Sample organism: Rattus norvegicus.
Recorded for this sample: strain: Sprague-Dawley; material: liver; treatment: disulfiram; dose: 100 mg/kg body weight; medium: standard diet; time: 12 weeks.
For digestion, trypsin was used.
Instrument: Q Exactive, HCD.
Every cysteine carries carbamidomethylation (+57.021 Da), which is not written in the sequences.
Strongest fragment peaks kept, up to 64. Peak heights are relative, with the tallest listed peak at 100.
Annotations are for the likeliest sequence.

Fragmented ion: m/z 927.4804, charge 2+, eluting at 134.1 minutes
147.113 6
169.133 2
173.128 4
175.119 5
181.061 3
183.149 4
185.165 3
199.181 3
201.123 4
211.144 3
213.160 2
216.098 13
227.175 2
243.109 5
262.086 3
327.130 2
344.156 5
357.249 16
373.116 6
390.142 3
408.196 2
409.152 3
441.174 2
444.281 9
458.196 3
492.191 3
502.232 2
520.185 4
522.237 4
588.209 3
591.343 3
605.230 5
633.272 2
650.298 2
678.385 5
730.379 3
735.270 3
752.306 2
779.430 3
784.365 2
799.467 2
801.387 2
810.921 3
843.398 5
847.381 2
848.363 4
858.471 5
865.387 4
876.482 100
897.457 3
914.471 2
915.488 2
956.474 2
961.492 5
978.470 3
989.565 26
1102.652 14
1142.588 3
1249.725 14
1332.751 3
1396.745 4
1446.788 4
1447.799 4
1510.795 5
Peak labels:
175.119  y1 +R
843.398  y8
956.474  y9 +I
1142.588  y11 +SV
Rank 1: GDPMVVLSVIPGAAEDQR
Posterior probability: 60%
Next best: something else [40%]
Observed mass: 1852.946 Da